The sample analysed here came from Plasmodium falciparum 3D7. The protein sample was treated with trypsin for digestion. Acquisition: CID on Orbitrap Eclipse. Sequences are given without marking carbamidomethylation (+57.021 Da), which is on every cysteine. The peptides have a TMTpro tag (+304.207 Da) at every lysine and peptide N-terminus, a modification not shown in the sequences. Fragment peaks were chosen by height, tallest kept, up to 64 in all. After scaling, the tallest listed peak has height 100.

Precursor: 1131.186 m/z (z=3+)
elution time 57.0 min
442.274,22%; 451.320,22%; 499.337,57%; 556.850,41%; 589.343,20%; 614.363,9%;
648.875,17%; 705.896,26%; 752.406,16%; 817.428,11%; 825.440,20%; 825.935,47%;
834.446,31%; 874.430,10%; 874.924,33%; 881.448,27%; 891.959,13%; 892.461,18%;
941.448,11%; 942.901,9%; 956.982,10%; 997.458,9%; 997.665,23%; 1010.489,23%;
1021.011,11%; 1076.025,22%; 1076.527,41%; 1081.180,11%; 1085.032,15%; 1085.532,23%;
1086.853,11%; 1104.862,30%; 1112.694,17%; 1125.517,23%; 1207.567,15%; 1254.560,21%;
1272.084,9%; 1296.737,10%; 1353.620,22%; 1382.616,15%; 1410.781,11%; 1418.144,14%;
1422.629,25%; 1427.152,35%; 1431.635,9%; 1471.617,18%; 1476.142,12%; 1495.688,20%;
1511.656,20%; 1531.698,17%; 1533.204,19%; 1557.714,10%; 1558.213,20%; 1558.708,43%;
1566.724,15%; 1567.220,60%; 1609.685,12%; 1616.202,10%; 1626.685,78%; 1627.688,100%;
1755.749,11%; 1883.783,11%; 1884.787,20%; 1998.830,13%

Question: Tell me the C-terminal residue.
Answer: Lysine [K].

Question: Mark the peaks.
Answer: y1 +K (451.320), y3 +NK (997.665), y3++ (499.337), y4 +D (1112.694), y4++ (556.850), y5++ +D (614.363), b1 +H (442.274), b2 +F (589.343), b3 +Y (752.406), b4 +E (881.448), b5 +E (1010.489), b6 +D (1125.517), b7 +E (1254.560), b8 +Q (1382.616), b9 +E (1511.656), b10 +D (1626.685), b12 +QE (1883.783), y6-H3PO4 (1296.737), y6-H3PO4++ (648.875), y7-H3PO4 (1410.781), y7-H3PO4++ (705.896), y9-H3PO4++ (834.446), y9-H2O++ (874.430), y9-NH3++ (874.924), y10-H3PO4++ (891.959), y13-H3PO4++ (1085.032), y10-H3PO4++ isotope (892.461), y13-H3PO4++ isotope (1085.532), b10 isotope (1627.688), b12 isotope (1884.787)

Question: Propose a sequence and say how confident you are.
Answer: HFYEEDEQEDQENS(ph)DDNKK, high, 99%

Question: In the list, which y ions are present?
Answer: y1, y3, y4 and y5.